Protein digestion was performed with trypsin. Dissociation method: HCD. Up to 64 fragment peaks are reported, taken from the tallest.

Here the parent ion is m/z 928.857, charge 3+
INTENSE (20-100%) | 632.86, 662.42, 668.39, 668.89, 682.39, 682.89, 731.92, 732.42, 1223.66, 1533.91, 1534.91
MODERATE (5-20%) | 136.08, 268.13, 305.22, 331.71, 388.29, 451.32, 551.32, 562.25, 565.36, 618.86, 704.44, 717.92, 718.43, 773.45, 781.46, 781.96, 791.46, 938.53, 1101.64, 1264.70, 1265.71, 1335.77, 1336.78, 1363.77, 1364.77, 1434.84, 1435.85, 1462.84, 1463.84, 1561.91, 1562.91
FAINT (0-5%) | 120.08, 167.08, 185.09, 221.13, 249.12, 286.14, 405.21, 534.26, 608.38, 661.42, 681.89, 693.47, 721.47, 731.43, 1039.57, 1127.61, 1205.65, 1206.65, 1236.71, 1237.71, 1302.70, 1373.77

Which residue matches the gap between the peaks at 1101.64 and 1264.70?
Observed 163.06, residue mass 163.06, matched to tyrosine (Y).

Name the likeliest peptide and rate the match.
[TMTpro]-FRLPPGEYVVVPSTFEPNK[TMTpro] (confident)

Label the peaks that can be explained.
451.32 → y1
565.36 → y2
662.42 → y3
331.71 → y3^2
791.46 → y4
938.53 → y5
1039.57 → y6
1223.66 → y8
608.38 → b2
721.47 → b3
1101.64 → b7
551.32 → b7^2
1264.70 → b8
632.86 → b8^2
1363.77 → b9
682.39 → b9^2
1462.84 → b10
731.92 → b10^2
1561.91 → b11
781.46 → b11^2
773.45 → y4-18
1205.65 → y8-18
704.44 → b3-17
693.47 → a3
1236.71 → a8
1335.77 → a9
1434.84 → a10
1533.91 → a11
167.08 → int. PS-18
185.09 → int. PS
221.13 → int. TF-28
249.12 → int. TF
268.13 → int. PST-18
286.14 → int. PST
562.25 → int. PSTFE
120.08 → imm(F)
136.08 → imm(Y)
305.22 → cleaved tag
682.89 → b9^2+i
732.42 → b10^2+i
781.96 → b11^2+i
1206.65 → y8-18+i
1237.71 → a8+i
1265.71 → b8+i
1336.78 → a9+i
1364.77 → b9+i
1435.85 → a10+i
1463.84 → b10+i
1534.91 → a11+i
1562.91 → b11+i

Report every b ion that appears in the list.
b2, b3, b7, b8, b9, b10 and b11.

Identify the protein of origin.
Calpain-1 catalytic subunit (CAPN1, P07384), residues 487 to 505.

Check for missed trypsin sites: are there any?
1 altogether: after R2.